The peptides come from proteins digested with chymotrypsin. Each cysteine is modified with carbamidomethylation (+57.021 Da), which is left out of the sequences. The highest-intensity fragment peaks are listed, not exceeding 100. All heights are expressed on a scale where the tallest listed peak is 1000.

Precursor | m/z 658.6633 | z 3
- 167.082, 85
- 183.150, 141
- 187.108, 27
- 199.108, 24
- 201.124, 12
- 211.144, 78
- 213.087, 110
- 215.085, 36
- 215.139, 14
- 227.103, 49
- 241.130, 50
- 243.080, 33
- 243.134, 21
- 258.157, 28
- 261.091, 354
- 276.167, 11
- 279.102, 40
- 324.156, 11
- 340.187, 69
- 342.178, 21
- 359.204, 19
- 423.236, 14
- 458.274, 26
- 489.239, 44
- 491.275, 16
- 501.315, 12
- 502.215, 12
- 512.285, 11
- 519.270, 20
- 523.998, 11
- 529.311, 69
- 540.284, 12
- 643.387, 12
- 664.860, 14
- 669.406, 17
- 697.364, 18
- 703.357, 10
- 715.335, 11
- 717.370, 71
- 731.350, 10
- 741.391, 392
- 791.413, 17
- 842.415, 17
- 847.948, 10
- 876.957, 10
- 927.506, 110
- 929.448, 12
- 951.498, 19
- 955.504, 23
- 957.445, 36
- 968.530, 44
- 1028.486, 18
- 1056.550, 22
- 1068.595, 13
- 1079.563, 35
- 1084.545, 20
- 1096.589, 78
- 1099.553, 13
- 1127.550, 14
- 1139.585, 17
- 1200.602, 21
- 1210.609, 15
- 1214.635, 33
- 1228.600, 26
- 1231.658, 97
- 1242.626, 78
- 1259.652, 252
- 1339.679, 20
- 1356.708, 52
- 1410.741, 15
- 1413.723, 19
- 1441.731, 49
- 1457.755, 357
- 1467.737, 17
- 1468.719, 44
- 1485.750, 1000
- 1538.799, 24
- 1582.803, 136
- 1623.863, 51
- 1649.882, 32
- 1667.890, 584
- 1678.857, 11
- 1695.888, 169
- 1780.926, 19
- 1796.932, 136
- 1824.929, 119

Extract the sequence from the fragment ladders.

For precursor m/z 658.6633 and charge 3+: neutral mass 1972.968 Da.

y series (read from the C-terminus; start 19.018, water plus a proton):
y2 279.102: +260.084 = a gap that could be E + M
y4 489.239: +210.137 = a gap that could be L/I + P
y6 715.335: +226.096 = a gap that could be E + P
Whole peptide (MH+) minus the last y ion: 1258.64 = an unassigned stretch

Take a proton (1.007) as the start and read the b series from the N-terminus:
b2 258.157: +257.150 = a gap that could be E + K, or R + T
b3 359.204: +101.047 = T
b4 458.274: +99.070 = V
b5 529.311: +71.037 = A
b7 741.391: +212.080 = a gap that could be D + P
b9 968.530: +227.139 = a gap that could be A + R, or L/I + N, or Q + V
b10 1096.589: +128.059 = Q
b11 1259.652: +163.063 = Y
b12 1356.708: +97.056 = P
b13 1485.750: +129.042 = E
b14 1582.803: +97.053 = P
b15 1695.888: +113.085 = L/I
b16 1824.929: +129.041 = E
MH+ minus water minus the last b ion: 131.04 = M

These steps get as far as {257.150}TVA{212.080}{227.139}QYPEPLEM, leaving the gaps open. Leu and Ile weigh the same, so both are written L.

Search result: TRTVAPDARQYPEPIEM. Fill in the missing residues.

TR weighs 257.149, for the gap of 257.150.
PD weighs 212.080, for the gap of 212.080.
AR weighs 227.138, for the gap of 227.139.
Peptide mass: 1972.968 Da (calculated).

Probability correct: 0.99
Explained peaks:
183.150  int PI-28
199.108  int PE-28
201.124  int TV
211.144  int PI
213.087  int PD
215.139  int IE-28
227.103  int PE
241.130  b2-17
243.134  int IE
258.157  b2
261.091  y2-18
279.102  y2
324.156  int PEP
340.187  int EPI
342.178  b3-17
359.204  b3
458.274  b4
489.239  y4
501.315  a5
512.285  b5-17
519.270  int ARQY
529.311  b5
540.284  b10-17^2
715.335  y6
731.350  int PDARQY
741.391  b7
951.498  b9-17
968.530  b9
1068.595  a10
1079.563  b10-17
1096.589  b10
1231.658  a11
1242.626  b11-17
1259.652  b11
1339.679  b12-17
1356.708  b12
1457.755  a13
1467.737  b13-18
1468.719  b13-17
1485.750  b13
1582.803  b14
1667.890  a15
1678.857  b15-17
1695.888  b15
1796.932  a16
1824.929  b16